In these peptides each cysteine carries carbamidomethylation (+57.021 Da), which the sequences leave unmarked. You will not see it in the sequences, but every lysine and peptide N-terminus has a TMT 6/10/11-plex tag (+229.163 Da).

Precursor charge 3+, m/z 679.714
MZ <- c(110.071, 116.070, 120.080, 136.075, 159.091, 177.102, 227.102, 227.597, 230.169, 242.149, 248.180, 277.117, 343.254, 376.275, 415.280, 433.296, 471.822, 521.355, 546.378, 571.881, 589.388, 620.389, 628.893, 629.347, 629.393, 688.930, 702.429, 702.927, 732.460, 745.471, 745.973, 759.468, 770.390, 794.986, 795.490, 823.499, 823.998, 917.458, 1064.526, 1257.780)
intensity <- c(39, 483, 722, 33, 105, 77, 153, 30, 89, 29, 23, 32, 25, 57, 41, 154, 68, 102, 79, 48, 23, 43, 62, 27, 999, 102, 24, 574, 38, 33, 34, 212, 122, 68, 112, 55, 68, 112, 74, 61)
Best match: YVYDFFLQWIGK (0.99)
Formula: C97[13C]8H147N17[15N]2O22 | Intensity explained: 30% | Bond coverage: 7 of 11 | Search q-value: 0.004 | Source protein: Cytochrome P450 4B1 (Cyp4b1, Q64462) | Location: 113-124 | Observed mass: 2036.120 Da
Matched peaks:
imm F	120.08
imm Y	136.08
imm W	159.09
whole tag	230.17
y1	376.28
y2	433.30
y3	546.38
y4	732.46
b4	770.39
b5	917.46
b6	1064.53

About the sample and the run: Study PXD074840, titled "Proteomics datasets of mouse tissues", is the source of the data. Organism of origin: Mus musculus. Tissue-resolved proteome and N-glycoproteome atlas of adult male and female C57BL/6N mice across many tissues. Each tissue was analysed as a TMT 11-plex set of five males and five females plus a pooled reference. Sample details: strain: C57BL/6N; sex: male and female mixed in TMT set. Enzymatic digestion was performed using trypsin. The measurements used Orbitrap Exploris 240 as the mass spectrometer and HCD for fragmentation.